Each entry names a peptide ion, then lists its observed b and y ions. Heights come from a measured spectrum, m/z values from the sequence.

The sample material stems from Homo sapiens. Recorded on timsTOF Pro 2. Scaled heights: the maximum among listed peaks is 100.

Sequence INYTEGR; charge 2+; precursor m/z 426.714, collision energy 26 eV
228.134,4 "b2"; 232.140,3 "y2"; 361.183,18 "y3"; 391.198,5 "b3"; 462.231,32 "y4"; 492.245,3 "b4"; 621.288,1 "b5"; 625.294,88 "y5"; 678.309,1 "b6"; 739.337,100 "y6"

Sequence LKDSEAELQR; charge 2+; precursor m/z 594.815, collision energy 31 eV
242.186,6 "b2"; 303.178,6 "y2"; 357.213,9 "b3"; 416.262,4 "y3"; 444.245,2 "b4"; 545.304,8 "y4"; 573.288,5 "b5"; 616.341,20 "y5"; 644.325,4 "b6"; 745.384,11 "y6";
773.368,2 "b7"; 832.416,24 "y7"; 886.452,1 "b8"; 947.443,100 "y8"; 1014.510,1 "b9"; 1075.538,4 "y9"

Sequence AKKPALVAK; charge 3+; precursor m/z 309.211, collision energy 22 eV
218.150,53 "y2"; 317.218,100 "y3"; 328.234,20 "b3"; 430.302,56 "y4"; 496.324,73 "b5"; 501.340,25 "y5"; 598.392,35 "y6"; 609.408,58 "b6"; 708.477,22 "b7"

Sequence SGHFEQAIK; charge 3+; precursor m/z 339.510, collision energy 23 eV
260.197,100 "y2"; 282.120,70 "b3"; 379.167,84 "b7^2"; 429.188,58 "b4"; 459.293,29 "y4"; 558.231,94 "b5"; 686.289,86 "b6"; 735.404,41 "y6"; 757.326,54 "b7"

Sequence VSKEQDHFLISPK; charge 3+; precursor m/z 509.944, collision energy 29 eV
244.166,21 "y2"; 331.198,100 "y3"; 412.698,18 "b7^2"; 421.250,18 "y7^2"; 444.245,13 "b4"; 444.282,13 "y4"; 478.764,11 "y8^2"; 486.233,15 "b8^2"; 542.775,23 "b9^2"; 542.793,29 "y9^2";
557.366,20 "y5"; 572.304,3 "b5"; 599.317,16 "b10^2"; 607.314,43 "y10^2"; 642.833,23 "b11^2"; 671.362,66 "y11^2"; 687.331,13 "b6"; 704.434,34 "y6"; 714.878,77 "y12^2"; 824.390,16 "b7";
841.493,15 "y7"; 956.520,17 "y8"; 971.458,14 "b8"; 1084.542,6 "b9"; 1084.579,4 "y9"; 1213.621,24 "y10"

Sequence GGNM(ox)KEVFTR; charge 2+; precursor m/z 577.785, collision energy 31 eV
229.093,23 "b3"; 276.167,9 "y2"; 376.129,10 "b4"; 423.235,55 "y3"; 504.223,17 "b5"; 522.303,90 "y4"; 633.266,19 "b6"; 651.346,100 "y5"; 732.334,16 "b7"; 779.441,76 "y6";
879.403,14 "b8"; 926.476,19 "y7"; 980.451,9 "b9"; 1040.519,17 "y8"

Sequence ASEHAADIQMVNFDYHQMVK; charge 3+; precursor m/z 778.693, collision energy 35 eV
377.222,51 "y3"; 460.718,47 "y7^2"; 462.215,25 "b9^2"; 496.215,39 "b5"; 505.280,28 "y4"; 527.735,63 "b10^2"; 567.252,44 "b6"; 577.269,39 "b11^2"; 591.274,55 "y9^2"; 634.290,76 "b12^2";
642.339,32 "y5"; 682.279,23 "b7"; 706.328,97 "y11^2"; 770.358,88 "y12^2"; 795.363,31 "b8"; 805.403,60 "y6"; 884.413,57 "y14^2"; 919.932,93 "y15^2"; 920.429,53 "y7"; 923.422,79 "b9";
955.450,55 "y16^2"; 979.429,49 "b17^2"; 1023.980,18 "y17^2"; 1054.462,46 "b10"; 1067.498,100 "y8"; 1094.483,22 "b19^2"; 1153.531,63 "b11"; 1181.541,10 "y9"